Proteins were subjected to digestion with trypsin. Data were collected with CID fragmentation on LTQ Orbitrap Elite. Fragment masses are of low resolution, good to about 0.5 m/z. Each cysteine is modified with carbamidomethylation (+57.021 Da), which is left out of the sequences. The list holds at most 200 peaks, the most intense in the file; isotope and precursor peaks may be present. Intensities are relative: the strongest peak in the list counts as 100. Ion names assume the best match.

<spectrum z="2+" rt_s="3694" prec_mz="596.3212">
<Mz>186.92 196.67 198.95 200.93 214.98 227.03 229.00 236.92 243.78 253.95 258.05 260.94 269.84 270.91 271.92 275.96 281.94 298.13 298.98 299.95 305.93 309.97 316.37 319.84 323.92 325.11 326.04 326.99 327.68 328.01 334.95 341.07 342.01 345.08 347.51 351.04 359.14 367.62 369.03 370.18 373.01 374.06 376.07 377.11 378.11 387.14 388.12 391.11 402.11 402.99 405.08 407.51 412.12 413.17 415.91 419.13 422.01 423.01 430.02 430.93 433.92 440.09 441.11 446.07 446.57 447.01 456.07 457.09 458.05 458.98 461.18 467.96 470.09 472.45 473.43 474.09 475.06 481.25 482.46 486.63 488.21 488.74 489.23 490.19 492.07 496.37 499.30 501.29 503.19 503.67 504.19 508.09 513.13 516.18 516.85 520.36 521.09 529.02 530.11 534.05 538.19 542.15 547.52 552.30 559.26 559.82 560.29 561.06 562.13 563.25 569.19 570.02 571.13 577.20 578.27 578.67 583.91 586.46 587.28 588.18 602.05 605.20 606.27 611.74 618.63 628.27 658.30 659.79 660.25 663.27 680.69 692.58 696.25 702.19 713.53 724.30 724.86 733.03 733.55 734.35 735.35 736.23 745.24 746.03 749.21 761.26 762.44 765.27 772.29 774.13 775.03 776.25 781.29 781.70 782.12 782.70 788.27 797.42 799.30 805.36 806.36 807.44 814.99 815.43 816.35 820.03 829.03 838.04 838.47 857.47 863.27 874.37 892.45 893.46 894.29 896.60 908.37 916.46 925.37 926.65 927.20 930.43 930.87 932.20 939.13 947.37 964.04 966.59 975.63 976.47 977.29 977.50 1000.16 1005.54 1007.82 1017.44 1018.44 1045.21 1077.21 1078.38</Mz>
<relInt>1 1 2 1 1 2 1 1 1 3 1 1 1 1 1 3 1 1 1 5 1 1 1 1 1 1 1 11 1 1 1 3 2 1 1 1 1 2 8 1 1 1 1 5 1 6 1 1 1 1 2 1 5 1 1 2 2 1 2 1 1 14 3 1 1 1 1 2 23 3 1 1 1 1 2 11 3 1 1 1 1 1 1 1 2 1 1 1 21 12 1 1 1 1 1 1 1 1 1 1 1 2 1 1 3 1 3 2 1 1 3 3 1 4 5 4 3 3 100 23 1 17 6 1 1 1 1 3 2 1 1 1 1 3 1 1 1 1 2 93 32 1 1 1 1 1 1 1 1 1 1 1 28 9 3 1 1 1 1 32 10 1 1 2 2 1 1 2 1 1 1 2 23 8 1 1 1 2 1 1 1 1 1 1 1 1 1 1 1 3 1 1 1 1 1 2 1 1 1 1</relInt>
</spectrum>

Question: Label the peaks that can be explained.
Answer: 734.35 [y6], 735.35 [y6 isotope], 805.36 [y7], 458.05 [b5], 892.45 [y8], 503.19 [y9++], 605.20 [b6], 440.09 [b5-H2O], 806.36 [y7 isotope], 893.46 [y8 isotope], 369.03 [b4-H2O], 606.27 [b6 isotope], 387.14 [b4], 299.95 [b3], 377.11 [y3], 577.20 [a6], 441.11 [b5-H2O isotope], 458.98 [b5 isotope], 275.96 [y2], 702.19 [b7], 569.19 [y5-H2O], 1017.44 [b10], 815.43 [b8], 370.18 [b4-H2O isotope], 378.11 [y3 isotope], 388.12 [b4 isotope], 1018.44 [b10 isotope]

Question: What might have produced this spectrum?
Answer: ADLSAFPITTR, secure

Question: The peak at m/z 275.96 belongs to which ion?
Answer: At m/z 275.96: y2, corresponding to the last 2 residues (TR), charge 1+.

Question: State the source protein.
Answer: Glutathione S-transferase (A4U53_28420, A0A179BIY5, Rhizobium leguminosarum), residues 2 to 12 (other genes whose proteins hold it: 15).

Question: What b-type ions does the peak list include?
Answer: b3, b4, b5, b6, b7, b8 and b10.

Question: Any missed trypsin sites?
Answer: Missed sites: 0.